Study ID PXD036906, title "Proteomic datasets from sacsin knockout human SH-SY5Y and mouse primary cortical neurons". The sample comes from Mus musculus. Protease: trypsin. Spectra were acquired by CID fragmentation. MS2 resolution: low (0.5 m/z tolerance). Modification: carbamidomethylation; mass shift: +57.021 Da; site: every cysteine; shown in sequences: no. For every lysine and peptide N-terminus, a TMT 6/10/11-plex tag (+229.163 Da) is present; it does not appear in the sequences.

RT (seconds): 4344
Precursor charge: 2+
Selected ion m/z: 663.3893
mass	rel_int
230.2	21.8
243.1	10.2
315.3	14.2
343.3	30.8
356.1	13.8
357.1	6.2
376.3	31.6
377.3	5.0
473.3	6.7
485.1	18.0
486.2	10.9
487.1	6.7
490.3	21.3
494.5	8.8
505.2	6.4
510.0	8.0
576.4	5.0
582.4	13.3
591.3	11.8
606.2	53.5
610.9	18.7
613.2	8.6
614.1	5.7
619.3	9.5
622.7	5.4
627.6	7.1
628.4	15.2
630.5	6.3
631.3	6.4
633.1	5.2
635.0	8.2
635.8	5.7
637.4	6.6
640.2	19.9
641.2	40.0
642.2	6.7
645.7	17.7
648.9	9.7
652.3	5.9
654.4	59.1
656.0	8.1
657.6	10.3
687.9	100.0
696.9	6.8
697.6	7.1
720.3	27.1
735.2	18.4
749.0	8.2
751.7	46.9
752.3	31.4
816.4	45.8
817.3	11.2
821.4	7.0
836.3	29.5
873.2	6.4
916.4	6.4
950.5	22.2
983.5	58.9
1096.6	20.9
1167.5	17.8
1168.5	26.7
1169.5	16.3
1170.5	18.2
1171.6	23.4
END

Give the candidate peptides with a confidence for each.
LFTETEK (very high, 99%)

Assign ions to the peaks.
654.4 -> p-H2O++, 983.5 -> y6, 606.2 -> y3, 376.3 -> y1, 343.3 -> b1, 836.3 -> y5, 720.3 -> b4, 950.5 -> b6, 490.3 -> b2, 735.2 -> y4, 315.3 -> a1, 591.3 -> b3, 821.4 -> b5, 505.2 -> y2, 377.3 -> y1 isotope